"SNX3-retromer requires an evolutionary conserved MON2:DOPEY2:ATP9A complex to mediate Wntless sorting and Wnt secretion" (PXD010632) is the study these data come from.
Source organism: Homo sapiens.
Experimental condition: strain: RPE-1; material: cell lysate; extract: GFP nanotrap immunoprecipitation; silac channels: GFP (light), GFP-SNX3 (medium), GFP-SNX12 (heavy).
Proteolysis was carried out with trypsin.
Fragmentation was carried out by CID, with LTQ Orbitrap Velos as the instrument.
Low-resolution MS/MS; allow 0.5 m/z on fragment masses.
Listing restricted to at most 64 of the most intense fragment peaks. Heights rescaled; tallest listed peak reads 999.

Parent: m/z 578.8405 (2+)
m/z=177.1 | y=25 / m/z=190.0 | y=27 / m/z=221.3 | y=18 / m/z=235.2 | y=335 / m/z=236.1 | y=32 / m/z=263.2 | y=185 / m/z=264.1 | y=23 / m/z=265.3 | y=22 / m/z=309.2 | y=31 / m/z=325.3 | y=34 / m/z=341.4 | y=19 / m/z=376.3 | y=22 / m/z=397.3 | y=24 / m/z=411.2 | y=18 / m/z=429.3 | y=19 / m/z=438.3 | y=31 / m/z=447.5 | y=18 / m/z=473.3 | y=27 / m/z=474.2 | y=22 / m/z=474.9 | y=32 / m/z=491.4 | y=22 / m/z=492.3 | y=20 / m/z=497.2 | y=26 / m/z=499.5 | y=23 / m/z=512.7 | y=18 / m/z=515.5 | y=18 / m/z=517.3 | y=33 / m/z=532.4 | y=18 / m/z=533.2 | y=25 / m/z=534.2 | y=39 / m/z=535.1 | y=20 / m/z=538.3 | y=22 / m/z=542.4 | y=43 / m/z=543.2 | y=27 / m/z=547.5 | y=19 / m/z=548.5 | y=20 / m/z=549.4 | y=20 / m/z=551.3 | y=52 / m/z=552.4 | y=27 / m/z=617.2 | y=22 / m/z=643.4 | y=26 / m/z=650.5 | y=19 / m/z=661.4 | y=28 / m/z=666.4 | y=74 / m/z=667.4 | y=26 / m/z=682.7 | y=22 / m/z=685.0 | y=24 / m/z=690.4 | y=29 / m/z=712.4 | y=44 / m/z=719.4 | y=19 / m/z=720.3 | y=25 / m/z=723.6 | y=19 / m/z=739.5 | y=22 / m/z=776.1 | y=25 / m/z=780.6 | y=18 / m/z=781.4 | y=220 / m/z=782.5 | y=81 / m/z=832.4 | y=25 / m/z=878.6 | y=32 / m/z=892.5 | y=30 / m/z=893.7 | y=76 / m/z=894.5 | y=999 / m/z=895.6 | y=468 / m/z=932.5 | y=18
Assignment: YVLDDLIVAK[Label:13C(6)15N(2)] 99%
Mods: a heavy SILAC label on K10 | Molecular formula: C48[13C]6H89N9[15N]2O16 | Calculated mass: 1155.6631 Da | Mass error: +2.9 ppm | From protein: Exocyst complex component 3 (EXOC3, O60645) | Protein positions: 285-294 | Taxon: Homo sapiens | Measured neutral mass: 1155.666 Da | Stretches of unproven order: Y1-V2, D5-L6, V8-K10
Peak assignments:
235.2 → a2
263.2 → b2
325.3 → y3
376.3 → b3
438.3 → y4
473.3 → b4-H2O
491.4 → b4
666.4 → y6
667.4 → y6 isotope
719.4 → b6
781.4 → y7
782.5 → y7 isotope
832.4 → b7
894.5 → y8
895.6 → y8 isotope